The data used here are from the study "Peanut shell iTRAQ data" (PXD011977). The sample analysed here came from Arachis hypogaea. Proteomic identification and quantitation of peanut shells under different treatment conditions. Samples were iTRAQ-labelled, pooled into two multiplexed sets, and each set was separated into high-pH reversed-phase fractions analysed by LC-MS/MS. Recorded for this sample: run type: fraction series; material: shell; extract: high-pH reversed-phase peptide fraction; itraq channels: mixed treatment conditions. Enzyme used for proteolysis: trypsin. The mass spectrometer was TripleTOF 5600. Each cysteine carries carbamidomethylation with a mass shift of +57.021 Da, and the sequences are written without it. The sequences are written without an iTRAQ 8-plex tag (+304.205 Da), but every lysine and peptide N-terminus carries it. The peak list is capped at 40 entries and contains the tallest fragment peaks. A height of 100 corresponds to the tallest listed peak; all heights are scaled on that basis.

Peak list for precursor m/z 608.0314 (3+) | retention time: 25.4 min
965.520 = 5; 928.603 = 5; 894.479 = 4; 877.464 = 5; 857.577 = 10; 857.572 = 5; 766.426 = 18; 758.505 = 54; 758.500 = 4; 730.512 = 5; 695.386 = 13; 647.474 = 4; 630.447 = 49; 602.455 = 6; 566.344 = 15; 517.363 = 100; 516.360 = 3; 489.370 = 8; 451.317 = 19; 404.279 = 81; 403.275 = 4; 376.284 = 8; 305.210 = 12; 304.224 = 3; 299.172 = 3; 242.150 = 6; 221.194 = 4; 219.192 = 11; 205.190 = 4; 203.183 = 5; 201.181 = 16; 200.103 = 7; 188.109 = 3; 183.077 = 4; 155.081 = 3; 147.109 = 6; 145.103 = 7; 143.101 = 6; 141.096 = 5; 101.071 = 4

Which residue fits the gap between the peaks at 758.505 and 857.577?
The step is 99.072; valine (V) has residue mass 99.068 and matches it.

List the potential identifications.
  VLIQVAQAEDK	99%

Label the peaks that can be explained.
imm Q (101.071), int(AQ) (200.103), int(IQ) (242.150), int(QVA) (299.172), tag ion (305.210), a1 (376.284), b1 (404.279), y1 (451.317), a2 (489.370), b2 (517.363), y2 (566.344), a3 (602.455), b3 (630.447), y3 (695.386), a4 (730.512), b4 (758.505), y4 (766.426), b5 (857.577), y5-NH3 (877.464), y5 (894.479), b6 (928.603), y6 (965.520)